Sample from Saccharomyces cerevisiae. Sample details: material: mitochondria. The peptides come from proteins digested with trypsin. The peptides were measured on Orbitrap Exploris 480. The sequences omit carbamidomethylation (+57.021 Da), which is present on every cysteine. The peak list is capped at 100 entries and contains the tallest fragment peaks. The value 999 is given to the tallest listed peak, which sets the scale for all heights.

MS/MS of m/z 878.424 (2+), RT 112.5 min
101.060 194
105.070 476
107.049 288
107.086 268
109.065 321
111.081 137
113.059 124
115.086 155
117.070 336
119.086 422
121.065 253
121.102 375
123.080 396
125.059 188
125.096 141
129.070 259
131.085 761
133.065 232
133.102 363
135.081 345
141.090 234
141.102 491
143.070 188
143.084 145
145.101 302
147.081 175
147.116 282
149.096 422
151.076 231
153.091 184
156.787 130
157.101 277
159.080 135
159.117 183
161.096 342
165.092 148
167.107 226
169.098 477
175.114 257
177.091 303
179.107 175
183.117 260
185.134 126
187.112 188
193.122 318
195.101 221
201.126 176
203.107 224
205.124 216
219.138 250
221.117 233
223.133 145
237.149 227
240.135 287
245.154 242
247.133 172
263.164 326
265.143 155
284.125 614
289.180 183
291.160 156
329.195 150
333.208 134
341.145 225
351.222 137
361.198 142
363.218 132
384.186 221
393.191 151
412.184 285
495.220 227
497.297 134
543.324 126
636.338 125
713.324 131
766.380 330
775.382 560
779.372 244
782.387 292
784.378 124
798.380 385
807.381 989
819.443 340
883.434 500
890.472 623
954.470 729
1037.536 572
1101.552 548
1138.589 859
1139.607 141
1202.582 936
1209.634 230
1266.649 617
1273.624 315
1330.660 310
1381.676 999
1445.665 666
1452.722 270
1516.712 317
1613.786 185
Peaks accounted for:
- 115.086: a2
- 143.084: b2
- 240.135: b3
- 284.125: int(PAN[Deamidated])
- 329.195: y3-64
- 341.145: int(PAN[Deamidated]G)
- 393.191: y3
- 412.184: int(PAN[Deamidated]GA)
- 775.382: y15-64(2+)
- 782.387: y6
- 784.378: b9-18
- 798.380: y15-18(2+)
- 807.381: y15(2+)
- 883.434: y7
- 890.472: y8-64
- 954.470: y8
- 1037.536: y9-64
- 1101.552: y9
- 1138.589: y10-64
- 1202.582: y10
- 1209.634: y11-64
- 1266.649: y12-64
- 1273.624: y11
- 1330.660: y12
- 1381.676: y13-64
- 1445.665: y13
- 1452.722: y14-64
- 1516.712: y14
- 1613.786: y15
Possible identities:
* AAPAN[Deamidated]GATFATFELAM[Oxidation]R [99%]
Elemental formula: C77H118N20O25S; Theoretical neutral mass: 1754.8298 Da; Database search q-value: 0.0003; Source protein: Mitochondrial glycine transporter YMC1 (YMC1, P32331); Protein positions: 288-304; Protein's organism: Saccharomyces cerevisiae; Measured neutral mass: 1754.833 Da; Order not shown by the fragments: F12-L14, A15-R17